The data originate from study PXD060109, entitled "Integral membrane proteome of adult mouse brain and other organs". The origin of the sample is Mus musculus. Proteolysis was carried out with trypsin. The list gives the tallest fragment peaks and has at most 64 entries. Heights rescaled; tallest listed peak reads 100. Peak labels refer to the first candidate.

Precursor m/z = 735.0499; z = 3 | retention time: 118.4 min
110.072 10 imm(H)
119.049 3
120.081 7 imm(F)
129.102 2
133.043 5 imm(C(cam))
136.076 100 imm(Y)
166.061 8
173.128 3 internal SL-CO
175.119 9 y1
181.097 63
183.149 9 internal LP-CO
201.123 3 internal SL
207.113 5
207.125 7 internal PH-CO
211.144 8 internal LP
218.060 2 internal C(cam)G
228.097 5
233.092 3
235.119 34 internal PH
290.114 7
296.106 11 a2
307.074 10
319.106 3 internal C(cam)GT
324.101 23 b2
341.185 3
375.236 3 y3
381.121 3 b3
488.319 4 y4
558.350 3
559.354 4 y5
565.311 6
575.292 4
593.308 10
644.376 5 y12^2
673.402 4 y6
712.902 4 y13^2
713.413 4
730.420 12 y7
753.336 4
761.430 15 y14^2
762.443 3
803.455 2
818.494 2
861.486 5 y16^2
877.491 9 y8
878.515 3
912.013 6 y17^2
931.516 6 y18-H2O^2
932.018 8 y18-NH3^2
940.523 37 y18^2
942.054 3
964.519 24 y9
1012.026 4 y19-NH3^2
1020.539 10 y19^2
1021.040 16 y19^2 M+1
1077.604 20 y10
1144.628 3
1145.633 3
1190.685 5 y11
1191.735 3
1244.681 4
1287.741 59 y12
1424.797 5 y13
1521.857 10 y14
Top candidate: YC(cam)GTSLPHPIISFGNALTVR (0.99)
Precursor error: +1.0 ppm
Intensity explained: 76%
Cleavages seen: 17 of 19
Species: Mus musculus
Neutral mass: 2202.128 Da
Residues the ladder does not order: S5-L6, T18-V19